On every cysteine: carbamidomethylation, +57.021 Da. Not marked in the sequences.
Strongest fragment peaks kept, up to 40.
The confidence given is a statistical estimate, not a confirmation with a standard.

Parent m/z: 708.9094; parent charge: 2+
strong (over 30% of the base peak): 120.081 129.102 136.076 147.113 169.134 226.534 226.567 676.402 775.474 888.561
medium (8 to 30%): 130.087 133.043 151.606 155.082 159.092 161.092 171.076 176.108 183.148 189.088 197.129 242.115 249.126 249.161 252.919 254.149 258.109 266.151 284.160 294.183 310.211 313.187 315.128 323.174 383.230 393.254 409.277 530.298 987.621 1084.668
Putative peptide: STSGPVLVPSVVFK
Confidence in the match: firm
Mods: none
Chemical formula: C66H109N15O19
Bond coverage: 9 of 13
Protein: Uncharacterized protein (FOMPIDRAFT_66542, S8DST3)
Assigned peaks: 147.113 -> y1, 294.183 -> y2, 393.254 -> y3, 676.402 -> y6, 775.474 -> y7, 888.561 -> y8, 987.621 -> y9, 1084.668 -> y10, 189.088 -> b2, 129.102 -> y1-H2O, 130.087 -> y1-NH3, 171.076 -> b2-H2O, 258.109 -> b3-H2O, 315.128 -> b4-H2O, 161.092 -> a2, 155.082 -> internal GP, 169.134 -> internal PV-CO, 197.129 -> internal PV, 242.115 -> internal SGP, 254.149 -> internal GPV, 266.151 -> internal VPS-H2O, 284.160 -> internal VPS, 310.211 -> internal PVL, 383.230 -> internal VPSV, 530.298 -> internal PSVVF, 120.081 -> imm. F

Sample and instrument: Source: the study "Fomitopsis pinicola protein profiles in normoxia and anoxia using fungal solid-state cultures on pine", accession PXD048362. Biological source: Fomitopsis pinicola. For digestion, trypsin was used. MS/MS acquired on Orbitrap Exploris 480.